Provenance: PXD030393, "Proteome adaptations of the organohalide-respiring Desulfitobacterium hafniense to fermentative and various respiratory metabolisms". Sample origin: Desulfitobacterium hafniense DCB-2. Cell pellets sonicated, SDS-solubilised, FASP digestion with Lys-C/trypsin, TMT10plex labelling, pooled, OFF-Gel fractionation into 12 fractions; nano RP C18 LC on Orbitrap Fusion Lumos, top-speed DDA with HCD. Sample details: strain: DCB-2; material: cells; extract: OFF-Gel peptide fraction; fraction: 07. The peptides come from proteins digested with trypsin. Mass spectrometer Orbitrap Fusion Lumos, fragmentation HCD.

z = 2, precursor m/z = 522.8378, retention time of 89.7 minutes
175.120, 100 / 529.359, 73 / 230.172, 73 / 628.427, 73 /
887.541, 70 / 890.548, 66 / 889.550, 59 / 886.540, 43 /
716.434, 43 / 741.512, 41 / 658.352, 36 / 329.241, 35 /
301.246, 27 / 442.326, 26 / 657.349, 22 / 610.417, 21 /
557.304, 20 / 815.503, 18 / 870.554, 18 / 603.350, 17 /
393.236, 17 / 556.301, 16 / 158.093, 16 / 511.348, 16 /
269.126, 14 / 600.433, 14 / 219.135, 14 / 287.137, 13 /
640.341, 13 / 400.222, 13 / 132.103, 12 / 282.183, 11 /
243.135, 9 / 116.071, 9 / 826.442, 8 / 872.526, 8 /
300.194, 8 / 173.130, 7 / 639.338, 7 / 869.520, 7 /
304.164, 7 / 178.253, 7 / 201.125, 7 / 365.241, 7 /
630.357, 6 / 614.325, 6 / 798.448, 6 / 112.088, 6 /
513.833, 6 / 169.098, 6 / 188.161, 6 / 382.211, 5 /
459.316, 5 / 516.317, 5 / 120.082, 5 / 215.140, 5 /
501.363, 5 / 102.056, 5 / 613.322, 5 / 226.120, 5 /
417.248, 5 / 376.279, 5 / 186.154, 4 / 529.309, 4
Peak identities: 175.120: y1+, 304.164: y2+, 417.248: y3+, 516.317: y4+, 603.350: y5+, 716.434: y6+, 329.241: b1+, 442.326: b2+, 529.359: b3+, 628.427: b4+, 741.512: b5+, 870.554: b6+, 158.093: y1-NH3+, 287.137: y2-NH3+, 400.222: y3-NH3+, 511.348: b3-H2O+, 610.417: b4-H2O+, 301.246: a1+, 501.363: a3+, 600.433: a4+, 513.833: parent-H2O++, 173.130: int(LS-CO), 201.125: int(LS), 215.140: int(LE-CO), 243.135: int(LE), 282.183: int(LSV-H2O), 300.194: int(LSV), 102.056: immonium E, 112.088: immonium R-NH3, 230.172: cleaved tag
Peptide matches:
1. [TMT6plex]-VLSVLER (0.99)
Formula: C44[13C]4H86N11[15N]O13; Intensity explained: 57%; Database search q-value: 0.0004